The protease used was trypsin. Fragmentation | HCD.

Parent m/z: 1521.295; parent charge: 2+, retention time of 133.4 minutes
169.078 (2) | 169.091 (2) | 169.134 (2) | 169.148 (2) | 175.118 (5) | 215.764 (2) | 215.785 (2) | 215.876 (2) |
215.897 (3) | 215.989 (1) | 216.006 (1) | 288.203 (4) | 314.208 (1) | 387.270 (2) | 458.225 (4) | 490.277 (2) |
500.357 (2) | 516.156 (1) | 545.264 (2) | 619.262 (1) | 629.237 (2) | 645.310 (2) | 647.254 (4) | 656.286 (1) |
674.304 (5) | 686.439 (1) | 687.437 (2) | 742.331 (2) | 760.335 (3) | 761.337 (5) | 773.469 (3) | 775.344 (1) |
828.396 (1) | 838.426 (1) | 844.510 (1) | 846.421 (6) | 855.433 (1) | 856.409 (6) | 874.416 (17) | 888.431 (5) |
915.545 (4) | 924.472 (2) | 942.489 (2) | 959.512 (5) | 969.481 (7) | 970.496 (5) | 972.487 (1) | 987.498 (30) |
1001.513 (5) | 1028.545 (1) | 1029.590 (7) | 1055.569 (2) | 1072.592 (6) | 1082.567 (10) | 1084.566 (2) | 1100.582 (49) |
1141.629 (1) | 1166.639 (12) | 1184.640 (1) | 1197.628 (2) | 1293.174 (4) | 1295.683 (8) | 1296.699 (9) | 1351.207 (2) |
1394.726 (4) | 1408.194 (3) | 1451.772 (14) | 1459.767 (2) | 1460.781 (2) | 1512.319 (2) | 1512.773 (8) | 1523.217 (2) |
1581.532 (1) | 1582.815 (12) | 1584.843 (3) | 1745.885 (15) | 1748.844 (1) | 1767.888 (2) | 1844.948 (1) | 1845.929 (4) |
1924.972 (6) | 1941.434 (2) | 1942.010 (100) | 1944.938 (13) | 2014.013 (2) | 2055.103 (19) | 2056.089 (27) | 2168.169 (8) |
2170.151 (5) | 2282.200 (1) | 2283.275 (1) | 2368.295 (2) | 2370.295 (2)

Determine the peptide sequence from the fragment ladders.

Precursor at m/z 1521.295 and 2+, hence neutral mass 3040.575 Da.

y series, read from the C-terminus, beginning at water plus a proton (19.018):
y1 175.118: +156.100 = R
y2 288.203: +113.085 = L/I
y3 387.270: +99.067 = V
y4 500.357: +113.087 = L/I
y5 686.439: +186.082 = W
y6 773.469: +87.030 = S
y7 844.510: +71.041 = A
y8 915.545: +71.035 = A
y9 1029.590: +114.045 = N
y10 1166.639: +137.049 = H
y11 1295.683: +129.044 = E
y(n) 1451.772: +156.089 = a gap, perhaps R, or G + V
y(n) 1582.815: +131.043 = M
y(n) 1745.885: +163.070 = Y
y(n) 1844.948: +99.063 = V
y(n) 1942.010: +97.062 = P
y(n) 2055.103: +113.093 = L/I
y(n) 2168.169: +113.066 = L/I
y(n) 2368.295: +200.126 = a gap, perhaps L/I + S, or T + V
Step from the last y ion to MH+: 673.29 = residues not identified by this step

b-ion ladder, read starting at the N-terminus, from a single proton (1.007):
b(n) 458.225: +457.218 = residues not identified by this step
b(n) 545.264: +87.039 = S
b(n) 674.304: +129.040 = E
b(n) 761.337: +87.033 = S
b(n) 874.416: +113.079 = L/I
b(n) 987.498: +113.082 = L/I
b(n) 1100.582: +113.084 = L/I
b(n) 1197.628: +97.046 = P
b(n) 1296.699: +99.071 = V
b(n) 1459.767: +163.068 = Y

What the steps support is [gap 457.218]SESLLLPVYM[gap 156.089]EHNAASWLVLR; they leave the rest open. L = Leu or Ile.

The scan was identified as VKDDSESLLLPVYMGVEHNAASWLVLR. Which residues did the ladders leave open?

The gap of 457.218 is VKDD, calculated 457.217.
The gap of 156.089 is GV, calculated 156.090.
Total: 3040.569 Da calculated, 3040.575 Da from the precursor.

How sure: 99%
Assigned peaks: 175.118 = y1; 288.203 = y2; 314.208 = internal SLL; 387.270 = y3; 458.225 = b4; 500.357 = y4; 545.264 = b5; 656.286 = b6-H2O; 674.304 = b6; 686.439 = y5; 761.337 = b7; 773.469 = y6; 844.510 = y7; 846.421 = a8; 856.409 = b8-H2O; 874.416 = b8; 915.545 = y8; 959.512 = a9; 969.481 = b9-H2O; 987.498 = b9; 1029.590 = y9; 1072.592 = a10; 1082.567 = b10-H2O; 1100.582 = b10; 1166.639 = y10; 1184.640 = y21 2+; 1197.628 = b11; 1295.683 = y11; 1296.699 = b12; 1451.772 = y13; 1459.767 = b13; 1460.781 = b13 isotope; 1512.773 = precursor-NH3 2+; 1582.815 = y14; 1745.885 = y15; 1844.948 = y16; 1924.972 = y17-NH3; 1942.010 = y17; 2055.103 = y18; 2168.169 = y19; 2368.295 = y21